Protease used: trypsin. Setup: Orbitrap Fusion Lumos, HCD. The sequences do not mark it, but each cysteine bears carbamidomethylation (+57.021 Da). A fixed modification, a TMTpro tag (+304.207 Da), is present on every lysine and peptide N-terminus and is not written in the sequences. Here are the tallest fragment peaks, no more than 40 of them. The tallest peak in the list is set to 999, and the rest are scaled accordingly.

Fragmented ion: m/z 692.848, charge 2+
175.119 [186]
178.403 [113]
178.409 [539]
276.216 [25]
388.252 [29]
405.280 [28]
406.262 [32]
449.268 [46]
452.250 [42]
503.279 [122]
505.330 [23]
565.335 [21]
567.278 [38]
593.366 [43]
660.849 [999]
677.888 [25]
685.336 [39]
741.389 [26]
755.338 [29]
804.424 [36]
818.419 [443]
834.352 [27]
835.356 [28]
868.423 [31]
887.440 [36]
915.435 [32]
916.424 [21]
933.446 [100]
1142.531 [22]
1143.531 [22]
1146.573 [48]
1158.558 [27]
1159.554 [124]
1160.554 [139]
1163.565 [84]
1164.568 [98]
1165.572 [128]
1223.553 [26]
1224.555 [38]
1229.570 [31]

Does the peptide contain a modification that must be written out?
Yes. Modification list: oxidation on M1 and deamidation on N2.

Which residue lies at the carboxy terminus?
Arginine, symbol R.

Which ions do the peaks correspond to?
175.12 -> y1 +R; 818.42 -> y7; 933.45 -> y8 +N(deam); 452.25 -> b1 +M(ox); 567.28 -> b2 +N(deam); 755.34 -> b4 +GM; 868.42 -> b5 +L; 915.44 -> y8-H2O; 916.42 -> y8-NH3; 503.28 -> b2-CH4SO; 804.42 -> b5-CH4SO; 1146.57 -> b8-CH4SO; 660.85 -> precursor-CH4SO^2

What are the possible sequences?
M(ox)N(deam)GMLLNDR
Est. probability: 99%

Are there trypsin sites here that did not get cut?
None.